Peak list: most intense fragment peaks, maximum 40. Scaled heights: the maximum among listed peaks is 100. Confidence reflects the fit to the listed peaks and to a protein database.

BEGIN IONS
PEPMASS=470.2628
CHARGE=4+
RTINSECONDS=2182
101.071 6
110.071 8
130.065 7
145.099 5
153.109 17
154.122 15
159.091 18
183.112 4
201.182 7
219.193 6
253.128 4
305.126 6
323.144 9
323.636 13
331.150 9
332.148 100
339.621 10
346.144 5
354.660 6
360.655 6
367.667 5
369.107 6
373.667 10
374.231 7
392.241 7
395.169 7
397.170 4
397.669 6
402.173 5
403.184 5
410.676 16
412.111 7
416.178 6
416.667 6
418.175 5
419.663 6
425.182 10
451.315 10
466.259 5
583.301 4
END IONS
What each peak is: y1 +K[+304.2054] = 451.315; y5^2 = 466.259; b1 +[+304.2054]-S = 392.241; Imm-Q = 101.071; Imm-H = 110.071; Imm-W = 159.091
First choice: [+304.2054]-SWGAQLHDDLK[+304.2054]
Estimated confidence: 90%
Runners-up: nothing close
Molecular formula: C70[13C]14H132N22[15N]2O24 | Monoisotopic mass: 1877.0257 Da | Explained intensity: 13% | Backbone bonds with an ion: 3 of 10 | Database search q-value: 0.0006 | Protein match: nicotinamidase (C7M84_000007, A0A423TXX2) | Location: 199-209 | Taxon: Penaeus vannamei

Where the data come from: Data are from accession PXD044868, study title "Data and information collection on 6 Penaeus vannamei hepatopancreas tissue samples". The biological source of the sample is Penaeus vannamei. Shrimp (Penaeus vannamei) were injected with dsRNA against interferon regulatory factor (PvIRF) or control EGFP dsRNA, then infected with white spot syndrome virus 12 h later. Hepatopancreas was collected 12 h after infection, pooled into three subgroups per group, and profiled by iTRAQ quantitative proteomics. The proteins were cleaved with trypsin. Acquired on Q Exactive HF.